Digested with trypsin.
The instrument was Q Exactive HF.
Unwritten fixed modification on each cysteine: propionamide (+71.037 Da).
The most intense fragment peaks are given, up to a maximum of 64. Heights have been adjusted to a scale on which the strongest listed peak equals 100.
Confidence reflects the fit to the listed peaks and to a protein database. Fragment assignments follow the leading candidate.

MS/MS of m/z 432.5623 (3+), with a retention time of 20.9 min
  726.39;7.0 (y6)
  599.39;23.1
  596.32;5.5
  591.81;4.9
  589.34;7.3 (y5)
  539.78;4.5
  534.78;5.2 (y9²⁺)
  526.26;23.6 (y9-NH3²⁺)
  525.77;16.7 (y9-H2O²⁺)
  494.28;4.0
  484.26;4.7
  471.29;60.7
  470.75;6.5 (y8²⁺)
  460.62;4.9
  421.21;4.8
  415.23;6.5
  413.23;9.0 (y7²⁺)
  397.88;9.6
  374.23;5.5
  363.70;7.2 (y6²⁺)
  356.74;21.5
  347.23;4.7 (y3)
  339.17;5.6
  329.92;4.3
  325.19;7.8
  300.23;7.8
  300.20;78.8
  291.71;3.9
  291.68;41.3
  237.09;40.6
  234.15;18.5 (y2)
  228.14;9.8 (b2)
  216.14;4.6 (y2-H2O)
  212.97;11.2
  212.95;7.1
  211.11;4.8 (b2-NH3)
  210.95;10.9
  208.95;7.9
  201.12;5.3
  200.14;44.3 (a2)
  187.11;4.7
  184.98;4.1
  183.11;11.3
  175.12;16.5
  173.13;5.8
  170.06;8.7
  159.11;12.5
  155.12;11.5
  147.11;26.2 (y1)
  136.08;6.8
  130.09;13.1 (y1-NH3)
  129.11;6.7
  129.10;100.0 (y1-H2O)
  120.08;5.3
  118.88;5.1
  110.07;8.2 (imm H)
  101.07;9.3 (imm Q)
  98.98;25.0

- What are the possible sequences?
  NIQDVHNQISK, 99%

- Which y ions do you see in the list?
  y1, y2, y3, y5, y6, y7, y8 and y9.

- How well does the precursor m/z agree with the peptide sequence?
  m/z (calc) = 432.5616; error = +1.6 ppm.

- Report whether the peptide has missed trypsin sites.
  It has none.